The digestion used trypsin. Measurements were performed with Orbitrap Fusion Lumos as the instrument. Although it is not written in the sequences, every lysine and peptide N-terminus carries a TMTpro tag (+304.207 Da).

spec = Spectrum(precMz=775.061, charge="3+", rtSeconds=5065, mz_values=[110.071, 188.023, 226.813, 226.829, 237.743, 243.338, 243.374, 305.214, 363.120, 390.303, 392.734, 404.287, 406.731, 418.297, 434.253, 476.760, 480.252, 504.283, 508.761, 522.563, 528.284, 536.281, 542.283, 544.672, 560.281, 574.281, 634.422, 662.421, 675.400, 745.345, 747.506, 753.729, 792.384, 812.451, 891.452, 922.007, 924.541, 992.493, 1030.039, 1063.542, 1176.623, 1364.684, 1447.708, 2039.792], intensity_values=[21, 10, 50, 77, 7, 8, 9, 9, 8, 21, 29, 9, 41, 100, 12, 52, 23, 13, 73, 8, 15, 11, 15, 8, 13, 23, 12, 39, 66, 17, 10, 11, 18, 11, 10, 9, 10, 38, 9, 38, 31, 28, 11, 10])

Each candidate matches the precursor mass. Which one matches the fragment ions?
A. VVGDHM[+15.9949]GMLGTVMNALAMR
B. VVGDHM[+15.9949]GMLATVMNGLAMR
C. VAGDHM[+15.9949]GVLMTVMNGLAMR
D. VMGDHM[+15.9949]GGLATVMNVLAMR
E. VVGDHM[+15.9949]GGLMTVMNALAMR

VVGDHM[+15.9949]GMLATVMNGLAMR, labeled B. Ion matches (b and y): 10 for A, 13 for B, 4 for C, 1 for D and 7 for E.

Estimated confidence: 0.99
Peak annotations: 508.761 is b7(2+) | 675.400 is b4 | 406.731 is b5(2+) | 1063.542 is y10 | 992.493 is y9 | 1176.623 is y11 | 1364.684 is y13 | 574.281 is b8(2+) | 480.252 is b6(2+) | 110.071 is immonium H | 792.384 is y7 | 812.451 is b5 | 753.729 is precursor-64(3+) | 891.452 is y8 | 305.214 is intact tag | 404.287 is b1